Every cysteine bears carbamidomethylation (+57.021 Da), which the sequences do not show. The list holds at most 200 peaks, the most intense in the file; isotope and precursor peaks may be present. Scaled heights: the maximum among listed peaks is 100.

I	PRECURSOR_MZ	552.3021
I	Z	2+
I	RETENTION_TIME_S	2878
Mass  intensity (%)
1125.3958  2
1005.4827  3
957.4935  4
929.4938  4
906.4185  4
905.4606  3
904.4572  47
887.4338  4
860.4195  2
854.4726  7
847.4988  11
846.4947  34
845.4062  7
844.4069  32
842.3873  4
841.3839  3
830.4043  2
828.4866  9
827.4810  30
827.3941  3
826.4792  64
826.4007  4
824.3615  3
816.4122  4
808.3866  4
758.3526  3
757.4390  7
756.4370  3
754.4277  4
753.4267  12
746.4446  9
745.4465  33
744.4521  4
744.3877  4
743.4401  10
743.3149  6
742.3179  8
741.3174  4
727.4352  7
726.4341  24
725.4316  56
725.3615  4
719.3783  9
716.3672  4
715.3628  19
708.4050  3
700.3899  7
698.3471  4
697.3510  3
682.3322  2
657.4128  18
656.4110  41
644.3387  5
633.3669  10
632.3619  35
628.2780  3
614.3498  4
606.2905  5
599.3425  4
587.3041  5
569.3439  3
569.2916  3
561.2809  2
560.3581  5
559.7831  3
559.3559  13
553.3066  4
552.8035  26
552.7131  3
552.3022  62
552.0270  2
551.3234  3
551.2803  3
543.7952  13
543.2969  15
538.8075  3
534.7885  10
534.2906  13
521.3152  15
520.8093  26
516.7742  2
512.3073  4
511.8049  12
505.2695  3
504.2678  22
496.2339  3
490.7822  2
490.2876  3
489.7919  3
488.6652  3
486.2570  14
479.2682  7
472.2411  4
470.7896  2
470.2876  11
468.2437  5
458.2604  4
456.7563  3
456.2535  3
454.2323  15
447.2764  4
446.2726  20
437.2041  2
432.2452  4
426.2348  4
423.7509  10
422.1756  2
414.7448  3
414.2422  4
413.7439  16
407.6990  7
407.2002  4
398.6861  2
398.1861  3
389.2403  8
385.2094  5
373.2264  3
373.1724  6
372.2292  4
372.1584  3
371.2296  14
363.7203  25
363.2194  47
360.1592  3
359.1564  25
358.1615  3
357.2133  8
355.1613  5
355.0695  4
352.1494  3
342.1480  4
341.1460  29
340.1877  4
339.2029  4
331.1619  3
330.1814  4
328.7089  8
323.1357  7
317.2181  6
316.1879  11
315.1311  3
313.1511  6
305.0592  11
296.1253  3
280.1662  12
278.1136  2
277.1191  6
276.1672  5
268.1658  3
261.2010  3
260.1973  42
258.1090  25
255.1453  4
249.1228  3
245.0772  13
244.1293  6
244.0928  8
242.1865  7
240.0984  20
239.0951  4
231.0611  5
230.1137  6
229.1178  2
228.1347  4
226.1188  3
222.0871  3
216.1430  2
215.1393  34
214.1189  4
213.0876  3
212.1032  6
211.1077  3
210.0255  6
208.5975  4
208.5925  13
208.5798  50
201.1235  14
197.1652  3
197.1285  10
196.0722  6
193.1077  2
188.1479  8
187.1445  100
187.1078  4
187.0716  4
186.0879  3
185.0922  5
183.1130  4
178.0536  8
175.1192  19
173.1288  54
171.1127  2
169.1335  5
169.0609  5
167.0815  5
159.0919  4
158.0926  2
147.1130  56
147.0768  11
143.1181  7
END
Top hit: (fo)-TQTLKDELK 0.90
Modifications: formylation on the N-terminus
Chemical formula: C47H82N12O18
Monoisotopic mass: 1102.5870 Da
Precursor error: +2.4 ppm
Bonds covered: 7 of 8
Protein: Prostaglandin-H2 D-isomerase (Ptgds, O09114)
Residues whose order the peaks leave open: T1-Q2
Fragment annotation: 147.1130 (y1) | 260.1973 (y2) | 389.2403 (y3) | 504.2678 (y4) | 632.3619 (y5) | 745.4465 (y6) | 373.2264 (y6++) | 846.4947 (y7) | 423.7509 (y7++) | 258.1090 (b2) | 359.1564 (b3) | 472.2411 (b4) | 715.3628 (b6) | 844.4069 (b7) | 957.4935 (b8) | 242.1865 (y2-H2O) | 371.2296 (y3-H2O) | 486.2570 (y4-H2O) | 614.3498 (y5-H2O) | 479.2682 (y8-NH3++) | 240.0984 (b2-H2O) | 341.1460 (b3-H2O) | 454.2323 (b4-H2O) | 697.3510 (b6-H2O) | 826.4007 (b7-H2O) | 230.1137 (a2) | 331.1619 (a3) | 816.4122 (a7) | 929.4938 (a8) | 543.2969 (prec-H2O++) | 552.3022 (prec++) | 355.1613 (internal KDE-H2O) | 357.2133 (internal LKD) | 358.1615 (internal DEL) | 373.1724 (internal KDE) | 458.2604 (internal TLKD) | 261.2010 (y2 iso1) | 342.1480 (b3-H2O iso1) | 360.1592 (b3 iso1) | 372.2292 (y3-H2O iso1) | 505.2695 (y4 iso1) | 543.7952 (prec-H2O++ iso1) | 552.8035 (prec++ iso1) | 553.3066 (prec++ iso2) | 633.3669 (y5 iso1) | 716.3672 (b6 iso1) | 746.4446 (y6 iso1) | 845.4062 (b7 iso1) | 847.4988 (y7 iso1)

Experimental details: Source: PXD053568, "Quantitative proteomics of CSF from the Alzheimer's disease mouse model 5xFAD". The material is from Mus musculus. The sample: material: cerebrospinal fluid. The digesting enzyme was trypsin. Mass spectrometer Q Exactive HF, fragmentation HCD.